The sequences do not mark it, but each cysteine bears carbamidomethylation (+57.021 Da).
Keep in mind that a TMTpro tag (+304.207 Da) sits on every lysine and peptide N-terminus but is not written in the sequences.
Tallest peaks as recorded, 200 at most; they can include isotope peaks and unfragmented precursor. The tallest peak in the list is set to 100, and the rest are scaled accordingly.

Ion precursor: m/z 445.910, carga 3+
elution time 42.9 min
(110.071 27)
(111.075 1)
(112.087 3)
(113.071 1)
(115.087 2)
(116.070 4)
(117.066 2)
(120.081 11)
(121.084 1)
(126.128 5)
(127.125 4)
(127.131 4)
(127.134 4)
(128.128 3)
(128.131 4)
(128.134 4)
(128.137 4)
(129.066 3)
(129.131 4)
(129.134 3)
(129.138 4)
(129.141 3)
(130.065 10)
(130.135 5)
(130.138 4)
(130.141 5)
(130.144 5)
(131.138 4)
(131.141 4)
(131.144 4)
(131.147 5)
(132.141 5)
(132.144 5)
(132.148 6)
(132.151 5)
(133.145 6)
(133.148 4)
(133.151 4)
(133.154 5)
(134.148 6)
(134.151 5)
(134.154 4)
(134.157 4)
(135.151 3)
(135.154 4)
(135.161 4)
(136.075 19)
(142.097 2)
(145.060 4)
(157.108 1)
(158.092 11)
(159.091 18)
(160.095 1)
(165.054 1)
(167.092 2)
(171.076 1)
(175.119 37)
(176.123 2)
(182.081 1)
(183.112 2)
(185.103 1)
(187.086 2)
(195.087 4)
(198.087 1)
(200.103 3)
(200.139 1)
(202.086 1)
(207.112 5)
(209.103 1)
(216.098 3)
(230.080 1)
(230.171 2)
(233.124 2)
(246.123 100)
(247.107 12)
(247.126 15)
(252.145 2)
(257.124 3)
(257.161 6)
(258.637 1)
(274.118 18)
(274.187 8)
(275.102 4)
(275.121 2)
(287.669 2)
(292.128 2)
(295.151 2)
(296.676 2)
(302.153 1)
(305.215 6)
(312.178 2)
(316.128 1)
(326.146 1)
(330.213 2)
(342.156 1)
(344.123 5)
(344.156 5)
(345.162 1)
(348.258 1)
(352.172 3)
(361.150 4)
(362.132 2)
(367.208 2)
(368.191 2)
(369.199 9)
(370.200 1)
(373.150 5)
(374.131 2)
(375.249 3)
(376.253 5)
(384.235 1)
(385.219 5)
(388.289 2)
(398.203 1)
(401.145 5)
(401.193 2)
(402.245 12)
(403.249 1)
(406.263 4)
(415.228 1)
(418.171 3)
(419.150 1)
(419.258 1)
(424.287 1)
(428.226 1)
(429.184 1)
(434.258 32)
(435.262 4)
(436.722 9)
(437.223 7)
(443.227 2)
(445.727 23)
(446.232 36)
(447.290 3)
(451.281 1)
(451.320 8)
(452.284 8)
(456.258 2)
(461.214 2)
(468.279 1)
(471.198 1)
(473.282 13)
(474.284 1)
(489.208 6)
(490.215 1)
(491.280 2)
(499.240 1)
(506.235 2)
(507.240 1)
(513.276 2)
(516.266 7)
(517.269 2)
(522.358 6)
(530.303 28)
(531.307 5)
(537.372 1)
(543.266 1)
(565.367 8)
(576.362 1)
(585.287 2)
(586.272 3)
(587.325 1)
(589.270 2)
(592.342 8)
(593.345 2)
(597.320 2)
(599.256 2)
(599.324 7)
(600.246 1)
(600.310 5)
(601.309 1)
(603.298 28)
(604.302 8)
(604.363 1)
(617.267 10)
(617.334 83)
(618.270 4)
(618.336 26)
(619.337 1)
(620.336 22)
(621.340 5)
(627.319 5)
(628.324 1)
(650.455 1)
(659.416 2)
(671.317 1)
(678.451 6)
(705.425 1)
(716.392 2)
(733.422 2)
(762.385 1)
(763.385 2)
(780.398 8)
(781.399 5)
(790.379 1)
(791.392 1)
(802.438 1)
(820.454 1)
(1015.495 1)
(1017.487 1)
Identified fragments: 175.119 = y1 +R; 312.178 = y2 +H; 369.199 = y3 +G; 185.103 = y3(2+); 516.266 = y4 +F; 258.637 = y4(2+); 603.298 = y5 +S; 302.153 = y5(2+); 716.392 = y6 +I; 434.258 = b1 +E; 620.336 = b2 +W; 733.422 = b3 +I; 820.454 = b4 +S; 157.108 = y1-H2O; 158.092 = y1-NH3; 295.151 = y2-NH3; 352.172 = y3-NH3; 499.240 = y4-NH3; 585.287 = y5-H2O; 586.272 = y5-NH3; 443.227 = y7-NH3(2+); 802.438 = b4-H2O; 406.263 = a1; 592.342 = a2; 705.425 = a3; 274.118 = internal-SFG-H2O; 292.128 = internal-SFG; 342.156 = internal-FGH; 110.071 = H immonium; 112.087 = R-NH3 immonium; 120.081 = F immonium; 159.091 = W immonium; 305.215 = cleaved tag; 126.128 = reporter; 127.125 = reporter; 127.131 = reporter; 127.134 = reporter; 128.128 = reporter; 128.131 = reporter; 128.134 = reporter; 128.137 = reporter; 129.131 = reporter; 129.134 = reporter; 129.138 = reporter; 129.141 = reporter; 130.135 = reporter; 130.138 = reporter; 130.141 = reporter; 130.144 = reporter; 131.138 = reporter; 131.141 = reporter; 131.144 = reporter; 131.147 = reporter; 132.141 = reporter; 132.144 = reporter; 132.148 = reporter; 132.151 = reporter; 133.145 = reporter; 133.148 = reporter; 133.151 = reporter; 133.154 = reporter; 134.148 = reporter; 134.151 = reporter; 134.154 = reporter; 134.157 = reporter; 135.151 = reporter; 135.154 = reporter; 135.161 = reporter; 111.075 = H immonium+i; 121.084 = F immonium+i; 160.095 = W immonium+i; 176.123 = y1+i; 275.121 = internal-SFG-H2O+i; 370.200 = y3+i; 435.262 = b1+i; 517.269 = y4+i; 593.345 = a2+i; 604.302 = y5+i; 621.340 = b2+i
Hits:
* EWISFGHR (50%)
* EWLSFGHR (50%)
These differ only by I and L, which have the same mass.
Observed mass: 1334.708 Da

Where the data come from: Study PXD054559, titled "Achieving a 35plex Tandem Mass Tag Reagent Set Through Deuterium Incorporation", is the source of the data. The sample derives from Homo sapiens. Digested with trypsin. Fragment ions were generated by HCD.